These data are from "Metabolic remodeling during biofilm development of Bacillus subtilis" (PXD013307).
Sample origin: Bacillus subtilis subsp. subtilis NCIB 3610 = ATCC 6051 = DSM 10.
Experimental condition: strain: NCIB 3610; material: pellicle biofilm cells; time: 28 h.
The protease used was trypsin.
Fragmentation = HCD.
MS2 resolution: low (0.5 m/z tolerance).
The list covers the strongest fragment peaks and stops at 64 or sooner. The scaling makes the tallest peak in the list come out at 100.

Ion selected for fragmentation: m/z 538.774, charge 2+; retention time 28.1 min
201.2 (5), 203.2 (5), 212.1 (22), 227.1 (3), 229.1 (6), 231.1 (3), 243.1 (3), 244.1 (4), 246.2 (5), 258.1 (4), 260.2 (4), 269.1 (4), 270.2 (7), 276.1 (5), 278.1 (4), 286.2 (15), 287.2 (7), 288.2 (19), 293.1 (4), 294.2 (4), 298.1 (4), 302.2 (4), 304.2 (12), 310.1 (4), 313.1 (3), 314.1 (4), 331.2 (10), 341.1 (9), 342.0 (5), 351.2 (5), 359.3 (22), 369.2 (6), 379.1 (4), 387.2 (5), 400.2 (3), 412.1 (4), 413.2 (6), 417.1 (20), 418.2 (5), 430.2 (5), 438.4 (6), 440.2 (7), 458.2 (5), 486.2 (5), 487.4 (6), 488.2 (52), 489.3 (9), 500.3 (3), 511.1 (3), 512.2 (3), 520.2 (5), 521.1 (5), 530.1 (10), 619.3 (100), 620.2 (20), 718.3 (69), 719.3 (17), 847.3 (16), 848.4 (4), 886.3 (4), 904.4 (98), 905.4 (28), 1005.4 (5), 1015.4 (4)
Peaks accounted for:
212.1 → b(3)-H2O
286.2 → y(2)-H2O
304.2 → y(2)
331.2 → a(4)
341.1 → b(4)-H2O
359.3 → b(4)
400.2 → y(3)-NH3
417.1 → y(3)
418.2 → y(3) iso1
440.2 → b(5)-H2O
458.2 → b(5)
488.2 → y(4)
489.3 → y(4) iso1
619.3 → y(5)
620.2 → y(5) iso1
718.3 → y(6)
719.3 → y(6) iso1
847.3 → y(7)
848.4 → y(7) iso1
886.3 → y(8)-H2O
904.4 → y(8)
905.4 → y(8) iso1
1005.4 → y(9)
Call: ATGEVMAIER (secure)
PTMs: none
Observed mass: 1075.533 Da